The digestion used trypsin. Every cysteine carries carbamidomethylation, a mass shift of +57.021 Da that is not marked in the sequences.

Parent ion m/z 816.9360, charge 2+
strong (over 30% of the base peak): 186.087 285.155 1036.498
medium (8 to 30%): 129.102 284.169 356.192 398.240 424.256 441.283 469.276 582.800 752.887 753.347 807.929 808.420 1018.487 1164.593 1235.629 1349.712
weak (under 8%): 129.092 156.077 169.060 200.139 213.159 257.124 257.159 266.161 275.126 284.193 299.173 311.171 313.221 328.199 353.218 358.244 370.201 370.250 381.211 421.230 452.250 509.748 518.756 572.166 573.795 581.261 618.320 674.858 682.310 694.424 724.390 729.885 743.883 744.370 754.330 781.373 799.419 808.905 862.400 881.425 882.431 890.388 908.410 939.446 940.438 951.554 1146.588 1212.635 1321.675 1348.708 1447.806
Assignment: GQVLAKPGTVTCHHK
Confidence in the match: 0.99
Modifications: only the fixed ones | Formula: C70H117N23O20S | Mass error: +0.5 ppm | Matched intensity: 80% | Cleavages seen: 13 of 14 | Measured neutral mass: 1631.857 Da
Identified fragments: y1-H2O (129.102), b2-NH3 (169.060), b2 (186.087), int. AK (200.139), int. VL (213.159), a3 (257.159), y2-H2O (266.161), int. HH (275.126), y2 (284.169), b3 (285.155), int. LAK (313.221), b4-NH3 (381.211), b4 (398.240), y3 (421.230), a5 (441.283), b5-NH3 (452.250), b5 (469.276), y9-H2O^2+ (509.748), y9^2+ (518.756), y10-H2O^2+ (573.795), y4 (581.261), y10^2+ (582.800), y11^2+ (618.320), y12^2+ (674.858), y5 (682.310), b7 (694.424), y13^2+ (724.390), b14^2+ (743.883), y6 (781.373), precursor-H2O^2+ (807.929), precursor-NH3^2+ (808.420), y7 (882.431), y8 (939.446), b10 (951.554), y9-H2O (1018.487), y9 (1036.498), y10-H2O (1146.588), y10 (1164.593), b12 (1212.635), y11 (1235.629), y12 (1348.708), b13 (1349.712)